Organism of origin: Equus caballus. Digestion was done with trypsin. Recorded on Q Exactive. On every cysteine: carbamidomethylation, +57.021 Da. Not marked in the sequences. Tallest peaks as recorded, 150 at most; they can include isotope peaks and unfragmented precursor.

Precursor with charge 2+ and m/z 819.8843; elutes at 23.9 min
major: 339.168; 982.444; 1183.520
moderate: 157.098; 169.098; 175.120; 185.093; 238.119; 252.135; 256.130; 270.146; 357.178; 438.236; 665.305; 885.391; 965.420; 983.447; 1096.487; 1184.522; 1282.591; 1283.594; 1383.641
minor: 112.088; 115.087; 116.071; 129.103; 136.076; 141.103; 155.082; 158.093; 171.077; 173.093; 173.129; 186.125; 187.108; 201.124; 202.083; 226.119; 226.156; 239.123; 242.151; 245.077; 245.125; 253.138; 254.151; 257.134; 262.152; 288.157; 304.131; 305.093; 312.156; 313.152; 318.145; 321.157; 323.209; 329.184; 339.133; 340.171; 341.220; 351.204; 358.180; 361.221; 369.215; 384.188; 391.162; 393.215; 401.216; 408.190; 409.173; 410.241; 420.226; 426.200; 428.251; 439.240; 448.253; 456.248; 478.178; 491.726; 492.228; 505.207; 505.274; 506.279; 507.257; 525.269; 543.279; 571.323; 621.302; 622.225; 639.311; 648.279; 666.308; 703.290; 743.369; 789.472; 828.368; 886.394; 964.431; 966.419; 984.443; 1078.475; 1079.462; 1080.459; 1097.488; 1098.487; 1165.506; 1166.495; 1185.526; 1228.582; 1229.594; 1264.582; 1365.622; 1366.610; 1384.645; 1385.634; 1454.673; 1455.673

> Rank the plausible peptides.
SPATVSNPGYCGSVSR
ID confidence: 0.99
Lower-ranked matches: n/a

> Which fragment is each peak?
Imm-R-NH3 at 112.09 | Imm-Y at 136.08 | internal PA-CO at 141.10 | internal PG at 155.08 | a2+ at 157.10 | y1-NH3+ at 158.09 | internal PA at 169.10 | internal AT at 173.09 | internal TV-CO at 173.13 | y1+ at 175.12 | b2+ at 185.09 | internal VS at 187.11 | internal TV at 201.12 | internal SN at 202.08 | b3-H2O+ at 238.12 | b3-H2O+ iso1 at 239.12 | y2-NH3+ at 245.13 | internal PAT-H2O at 252.14 | internal PAT-H2O iso1 at 253.14 | b3+ at 256.13 | b3+ iso1 at 257.13 | y2+ at 262.15 | internal PAT at 270.15 | internal TVS at 288.16 | internal CGS at 305.09 | internal PGY at 318.15 | a4+ at 329.18 | b4-H2O+ at 339.17 | b4-H2O+ iso1 at 340.17 | b4+ at 357.18 | b4+ iso1 at 358.18 | y3+ at 361.22 | internal PATV at 369.22 | a5+ at 428.25 | b5-H2O+ at 438.24 | b5-H2O+ iso1 at 439.24 | y4+ at 448.25 | b5+ at 456.25 | internal PGYC at 478.18 | y9++ at 491.73 | y9++ iso1 at 492.23 | y5+ at 505.27 | y5+ iso1 at 506.28 | b6-H2O+ at 525.27 | b6+ at 543.28 | b7-H2O+ at 639.31 | y6-NH3+ at 648.28 | y6+ at 665.31 | y6+ iso1 at 666.31 | y7+ at 828.37 | y8+ at 885.39 | y8+ iso1 at 886.39 | y9-H2O+ at 964.43 | y9-NH3+ at 965.42 | y9-NH3+ iso1 at 966.42 | y9+ at 982.44 | y9+ iso1 at 983.45 | y9+ iso2 at 984.44 | y10-H2O+ at 1078.48 | y10-NH3+ at 1079.46 | y10-NH3+ iso1 at 1080.46 | y10+ at 1096.49 | y10+ iso1 at 1097.49 | y10+ iso2 at 1098.49 | y11-H2O+ at 1165.51 | y11-NH3+ at 1166.50 | y11+ at 1183.52 | y11+ iso1 at 1184.52 | y11+ iso2 at 1185.53 | y12-H2O+ at 1264.58 | y12+ at 1282.59 | y12+ iso1 at 1283.59 | y13-H2O+ at 1365.62 | y13+ at 1383.64 | y13+ iso1 at 1384.65 | y14+ at 1454.67 | y14+ iso1 at 1455.67

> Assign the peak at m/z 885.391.
What appears at m/z 885.391 is y8+, namely the last 8 residues (GYCGSVSR), charge 1+.